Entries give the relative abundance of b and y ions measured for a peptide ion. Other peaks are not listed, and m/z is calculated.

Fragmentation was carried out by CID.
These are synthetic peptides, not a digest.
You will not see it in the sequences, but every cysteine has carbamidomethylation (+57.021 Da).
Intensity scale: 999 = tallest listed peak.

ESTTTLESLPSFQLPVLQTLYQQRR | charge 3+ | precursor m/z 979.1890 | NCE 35
633.309, 30 <b6>
701.402, 110 <y11++>
757.944, 60 <y12++>
762.352, 30 <b7>
821.973, 60 <y13++>
849.384, 30 <b8>
895.507, 100 <y14++>
939.023, 60 <y15++>
962.468, 120 <b9>
964.532, 30 <y7>
987.550, 909 <y16++>
1044.092, 490 <y17++>
1087.608, 939 <y18++>
1152.129, 999 <y19++>
1208.671, 410 <y20++>
1259.195, 170 <y21++>
1309.719, 60 <y22++>
1360.243, 10 <y23++>
1401.796, 20 <y11>

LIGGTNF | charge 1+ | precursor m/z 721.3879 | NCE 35
227.175, 30 <b2>
280.129, 100 <y2>
284.197, 30 <b3>
341.218, 50 <b4>
381.177, 140 <y3>
438.198, 80 <y4>
442.266, 310 <b5>
495.220, 999 <y5>
556.309, 549 <b6>
608.304, 110 <y6>

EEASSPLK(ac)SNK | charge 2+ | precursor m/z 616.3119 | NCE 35
259.092, 60 <b2>
261.156, 40 <y2>
316.192, 10 <y5++>
330.130, 50 <b3>
348.188, 280 <y3>
364.719, 60 <y6++>
408.235, 20 <y7++>
417.162, 30 <b4>
442.722, 30 <b8++>
451.751, 140 <y8++>
486.238, 170 <b9++>
487.269, 180 <y9++>
504.194, 90 <b5>
518.293, 200 <y4>
543.259, 80 <b10++>
551.791, 130 <y10++>
601.246, 40 <b6>
631.377, 40 <y5>
714.330, 40 <b7>
728.430, 999 <y6>
815.462, 450 <y7>
884.436, 80 <b8>
902.494, 210 <y8>
971.468, 30 <b9>
973.531, 240 <y9>
1085.511, 150 <b10>
1102.574, 340 <y10>

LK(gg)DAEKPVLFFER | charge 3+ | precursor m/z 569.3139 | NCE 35
175.119, 50 <y1>
226.119, 20 <y3++>
271.650, 120 <b4++>
299.653, 30 <y4++>
304.162, 30 <y2>
356.229, 130 <b2>
400.219, 20 <b6++>
405.729, 10 <y6++>
448.745, 60 <b7++>
451.230, 200 <y3>
454.255, 669 <y7++>
471.256, 100 <b3>
498.280, 200 <b8++>
518.303, 150 <y8++>
542.293, 90 <b4>
554.822, 200 <b9++>
582.824, 20 <y9++>
598.298, 490 <y4>
618.343, 180 <y10++>
628.356, 120 <b10++>
671.336, 300 <b5>
675.856, 999 <y11++>
701.890, 40 <b11++>
711.382, 549 <y5>
766.411, 70 <b12++>
796.925, 200 <y12++>
799.431, 230 <b6>
810.451, 90 <y6>
896.484, 10 <b7>
907.504, 300 <y7>
995.552, 20 <b8>
1108.636, 10 <b9>

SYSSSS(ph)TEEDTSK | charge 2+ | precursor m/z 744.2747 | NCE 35
234.145, 30 <y2>
251.103, 320 <b2>
335.193, 210 <y3>
338.135, 180 <b3>
425.167, 70 <b4>
450.219, 430 <y4>
512.199, 70 <b5>
532.195, 60 <y9++>
575.711, 50 <y10++>
579.262, 300 <y5>
619.227, 999 <y11++>
679.197, 70 <b6>
700.759, 180 <y12++>
708.305, 380 <y6>
780.245, 20 <b7>
809.352, 230 <y7>
909.287, 50 <b8>
976.351, 410 <y8>
1038.330, 100 <b9>
1063.383, 260 <y9>
1150.415, 440 <y10>
1153.357, 130 <b10>
1237.447, 719 <y11>
1254.405, 60 <b11>
1341.437, 30 <b12>

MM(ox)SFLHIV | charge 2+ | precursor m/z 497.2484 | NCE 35
231.170, 90 <y2>
279.083, 370 <b2>
358.211, 20 <y6++>
366.115, 130 <b3>
368.229, 160 <y3>
382.167, 170 <b6++>
431.728, 20 <y7++>
438.709, 999 <b7++>
481.313, 180 <y4>
513.184, 20 <b4>
626.268, 60 <b5>
628.382, 260 <y5>
715.414, 699 <y6>
763.327, 190 <b6>
876.411, 80 <b7>

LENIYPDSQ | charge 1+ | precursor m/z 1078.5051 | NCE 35
357.177, 20 <b3>
446.188, 999 <y4>
470.261, 20 <b4>
609.251, 519 <y5>
633.324, 300 <b5>
722.336, 70 <y6>
730.377, 30 <b6>
836.378, 150 <y7>
845.404, 90 <b7>
932.436, 300 <b8>

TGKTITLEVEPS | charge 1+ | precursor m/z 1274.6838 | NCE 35
501.303, 20 <b5>
602.351, 20 <b6>
715.435, 80 <b7>
844.477, 110 <b8>
943.546, 270 <b9>
1072.589, 999 <b10>
1116.615, 20 <y10>
1169.641, 30 <b11>

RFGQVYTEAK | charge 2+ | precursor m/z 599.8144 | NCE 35
218.150, 310 <y2>
304.177, 10 <b2>
347.193, 40 <y3>
376.198, 20 <b6++>
426.722, 40 <b7++>
448.240, 110 <y4>
489.257, 60 <b4>
491.243, 30 <b8++>
526.762, 30 <b9++>
588.325, 190 <b5>
611.304, 70 <y5>
710.372, 30 <y6>
751.389, 230 <b6>
852.436, 170 <b7>
895.452, 20 <y8>
981.479, 999 <b8>
1042.520, 50 <y9>
1052.516, 410 <b9>

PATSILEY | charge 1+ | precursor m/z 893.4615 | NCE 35
270.145, 100 <b3>
311.124, 20 <y2>
357.177, 90 <b4>
424.208, 70 <y3>
470.261, 300 <b5>
537.292, 60 <y4>
583.345, 450 <b6>
624.324, 20 <y5>
712.388, 999 <b7>
725.372, 30 <y6>